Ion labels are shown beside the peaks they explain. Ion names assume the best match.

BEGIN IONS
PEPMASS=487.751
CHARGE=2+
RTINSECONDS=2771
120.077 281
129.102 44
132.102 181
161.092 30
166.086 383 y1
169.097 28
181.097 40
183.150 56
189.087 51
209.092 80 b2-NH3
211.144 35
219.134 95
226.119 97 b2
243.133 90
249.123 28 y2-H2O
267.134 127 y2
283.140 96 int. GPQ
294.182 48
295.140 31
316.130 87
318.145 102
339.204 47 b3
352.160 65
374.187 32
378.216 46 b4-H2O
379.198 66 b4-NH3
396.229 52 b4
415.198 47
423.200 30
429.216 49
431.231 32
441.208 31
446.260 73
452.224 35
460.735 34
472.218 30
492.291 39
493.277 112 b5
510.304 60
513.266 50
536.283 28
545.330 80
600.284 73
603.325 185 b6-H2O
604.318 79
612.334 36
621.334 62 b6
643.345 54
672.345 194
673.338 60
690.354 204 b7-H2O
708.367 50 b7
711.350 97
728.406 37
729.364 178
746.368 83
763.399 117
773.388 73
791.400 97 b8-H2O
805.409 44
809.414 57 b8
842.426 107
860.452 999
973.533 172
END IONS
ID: QPIGPQSTF (almost certain, 99%)
Modified residues: none | Chemical formula: C44H67N11O14 | Intensity explained: 29% | Bonds covered: 7 of 8 | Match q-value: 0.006 | Neutral mass: 973.487 Da

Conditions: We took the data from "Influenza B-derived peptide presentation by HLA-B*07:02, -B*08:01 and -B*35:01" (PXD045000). Organism: Homo sapiens. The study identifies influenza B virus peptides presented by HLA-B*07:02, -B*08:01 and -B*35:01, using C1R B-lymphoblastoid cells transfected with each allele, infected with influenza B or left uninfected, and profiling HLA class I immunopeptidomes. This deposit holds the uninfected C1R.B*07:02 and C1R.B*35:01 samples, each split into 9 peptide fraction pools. Sample details: strain: C1R.B*07:02; material: B-lymphoblastoid cells; genotype: transfected with HLA-B*07:02; treatment: uninfected; extract: HLA class I peptides immunopurified with W6/32 antibody; fraction: pool 4. Take into account that no protease digestion was applied to these peptides. The data come from Q Exactive.